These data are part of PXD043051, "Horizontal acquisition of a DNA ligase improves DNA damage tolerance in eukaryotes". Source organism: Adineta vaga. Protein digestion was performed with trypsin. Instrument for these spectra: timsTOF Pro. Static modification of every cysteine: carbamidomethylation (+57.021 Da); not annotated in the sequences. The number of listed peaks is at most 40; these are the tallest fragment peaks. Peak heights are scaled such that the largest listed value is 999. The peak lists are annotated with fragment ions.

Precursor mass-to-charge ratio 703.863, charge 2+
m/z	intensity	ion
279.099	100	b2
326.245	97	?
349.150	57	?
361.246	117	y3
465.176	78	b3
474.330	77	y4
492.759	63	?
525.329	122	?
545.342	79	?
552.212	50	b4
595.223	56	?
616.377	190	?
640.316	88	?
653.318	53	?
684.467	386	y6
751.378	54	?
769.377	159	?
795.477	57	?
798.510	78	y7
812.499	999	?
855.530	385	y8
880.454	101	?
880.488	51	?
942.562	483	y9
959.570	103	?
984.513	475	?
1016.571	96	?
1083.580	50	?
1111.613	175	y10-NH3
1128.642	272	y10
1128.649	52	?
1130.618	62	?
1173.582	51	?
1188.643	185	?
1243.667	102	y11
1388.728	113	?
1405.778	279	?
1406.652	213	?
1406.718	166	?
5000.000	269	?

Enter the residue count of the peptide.
12 residues in total.

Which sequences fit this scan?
{"YDWSGNPLILTK": "probable"}
Probably co-isolated: SMGNGFPVAGLVTR, charge 2, m/z 703.36; its peaks: 545.342: y5, 616.377: y6, 812.499: y8, 959.570: y9